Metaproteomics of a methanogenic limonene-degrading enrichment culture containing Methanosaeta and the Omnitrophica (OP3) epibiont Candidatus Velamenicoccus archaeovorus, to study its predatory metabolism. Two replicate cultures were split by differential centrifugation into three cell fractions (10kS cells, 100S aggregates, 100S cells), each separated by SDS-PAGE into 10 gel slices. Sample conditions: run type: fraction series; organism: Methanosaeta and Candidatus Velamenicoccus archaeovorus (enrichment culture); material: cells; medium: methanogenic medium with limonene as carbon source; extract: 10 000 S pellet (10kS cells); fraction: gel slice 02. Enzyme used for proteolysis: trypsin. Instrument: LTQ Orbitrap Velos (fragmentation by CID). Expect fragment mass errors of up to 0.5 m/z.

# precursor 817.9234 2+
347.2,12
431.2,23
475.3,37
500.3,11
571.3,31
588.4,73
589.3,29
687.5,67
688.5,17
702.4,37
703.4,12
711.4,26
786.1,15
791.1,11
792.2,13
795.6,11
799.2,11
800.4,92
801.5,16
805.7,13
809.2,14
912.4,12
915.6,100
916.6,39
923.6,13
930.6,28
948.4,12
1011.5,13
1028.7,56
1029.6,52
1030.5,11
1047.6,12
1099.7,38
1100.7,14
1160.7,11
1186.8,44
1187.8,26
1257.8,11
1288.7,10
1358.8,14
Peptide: EM[+15.9949]TASAIDIVIQTAR - 99%
PTMs: oxidation on M2; Mass error: -1.4 ppm; Share of listed intensity explained: 72%; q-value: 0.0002; Observed mass: 1633.832 Da
Matched peaks:
y3 347.2
b4-H2O 431.2
y4 475.3
y5 588.4
y6 687.5
y6 isotope 688.5
b7-H2O 702.4
b7-H2O isotope 703.4
y7 800.4
y7 isotope 801.5
prec-H2O^2+ 809.2
y8 915.6
y8 isotope 916.6
b9 948.4
y9 1028.7
b10 1047.6
y10 1099.7
y10 isotope 1100.7
b11 1160.7
y11 1186.8
y11 isotope 1187.8
y12 1257.8
b12 1288.7
y13 1358.8